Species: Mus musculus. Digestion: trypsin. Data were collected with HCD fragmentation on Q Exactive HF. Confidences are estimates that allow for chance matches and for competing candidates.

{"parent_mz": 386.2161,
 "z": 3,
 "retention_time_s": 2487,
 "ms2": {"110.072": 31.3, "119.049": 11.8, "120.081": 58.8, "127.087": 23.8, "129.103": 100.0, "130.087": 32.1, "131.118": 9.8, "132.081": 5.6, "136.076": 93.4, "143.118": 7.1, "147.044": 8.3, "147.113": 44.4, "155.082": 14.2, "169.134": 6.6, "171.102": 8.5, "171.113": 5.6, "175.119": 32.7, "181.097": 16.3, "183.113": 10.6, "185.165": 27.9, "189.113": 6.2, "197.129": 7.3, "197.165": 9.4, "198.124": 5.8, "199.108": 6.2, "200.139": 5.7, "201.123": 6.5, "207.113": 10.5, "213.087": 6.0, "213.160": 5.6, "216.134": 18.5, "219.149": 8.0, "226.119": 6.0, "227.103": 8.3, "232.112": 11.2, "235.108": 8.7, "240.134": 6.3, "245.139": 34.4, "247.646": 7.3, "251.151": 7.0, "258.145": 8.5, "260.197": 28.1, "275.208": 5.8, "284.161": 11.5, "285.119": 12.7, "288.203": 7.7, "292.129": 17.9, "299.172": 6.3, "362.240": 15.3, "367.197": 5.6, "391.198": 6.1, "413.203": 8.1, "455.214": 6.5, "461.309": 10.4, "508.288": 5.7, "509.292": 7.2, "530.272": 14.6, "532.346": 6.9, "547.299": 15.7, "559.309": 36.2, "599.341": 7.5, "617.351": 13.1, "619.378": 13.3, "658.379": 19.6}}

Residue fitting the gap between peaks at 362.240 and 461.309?
The gap equals 99.069 and corresponds to valine (V), which has a residue mass of 99.068.

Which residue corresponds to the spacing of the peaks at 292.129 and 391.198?
Observed difference: 99.069. Matching residue: valine (V). Residue mass: 99.068.

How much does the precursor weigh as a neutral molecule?
From (m/z − 1.00728) × 3 we get 1155.626 Da.

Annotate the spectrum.
129.103: y1-H2O; 136.076: imm Y; 120.081: imm F; 147.113: y1; 130.087: y1-NH3; 292.129: b2; 362.240: y3; 619.378: y6; 461.309: y4; 258.145: internal-SAV; 532.346: y5; 240.134: internal-SAV-H2O; 391.198: b3; 275.208: y2

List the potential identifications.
{"YQVFSAVSKK": "probable"}

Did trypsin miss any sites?
Yes; the enzyme missed 1, after K9.